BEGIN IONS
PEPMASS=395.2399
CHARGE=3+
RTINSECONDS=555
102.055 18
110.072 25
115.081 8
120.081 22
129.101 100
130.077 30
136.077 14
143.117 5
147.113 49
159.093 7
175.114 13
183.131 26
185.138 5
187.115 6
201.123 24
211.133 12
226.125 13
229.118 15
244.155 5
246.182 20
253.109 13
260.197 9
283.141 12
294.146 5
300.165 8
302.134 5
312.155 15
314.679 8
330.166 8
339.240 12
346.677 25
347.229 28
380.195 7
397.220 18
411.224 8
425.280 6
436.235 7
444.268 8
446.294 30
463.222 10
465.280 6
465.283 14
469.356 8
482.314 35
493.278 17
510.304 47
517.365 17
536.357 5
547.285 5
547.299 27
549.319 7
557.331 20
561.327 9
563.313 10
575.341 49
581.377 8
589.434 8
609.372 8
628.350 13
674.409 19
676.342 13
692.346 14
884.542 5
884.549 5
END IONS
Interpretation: GNKPIVEVTVK, near certain
Mods: none
Formula: C53H94N14O16
Theoretical neutral mass: 1182.6972 Da
Precursor mass error: +0.5 ppm
Intensity explained: 49%
Bond coverage: 8 of 10
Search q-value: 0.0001
Neutral mass: 1182.698 Da
What each peak is: Imm-E at 102.055, y2-NH3²⁺ at 115.081, y1-H2O at 129.101, y1 at 147.113, y2 at 246.182, b3-NH3 at 283.141, b3 at 300.165, int EVT-H2O at 312.155, int EVT at 330.166, int KPI at 339.240, y3 at 347.229, b4-NH3 at 380.195, b4 at 397.220, y4 at 446.294, b5-NH3 at 493.278, b5 at 510.304, y5-H2O at 557.331, y5 at 575.341, a6 at 581.377, b6 at 609.372, y6 at 674.409, y8 at 884.542

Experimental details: Proteins were digested with trypsin.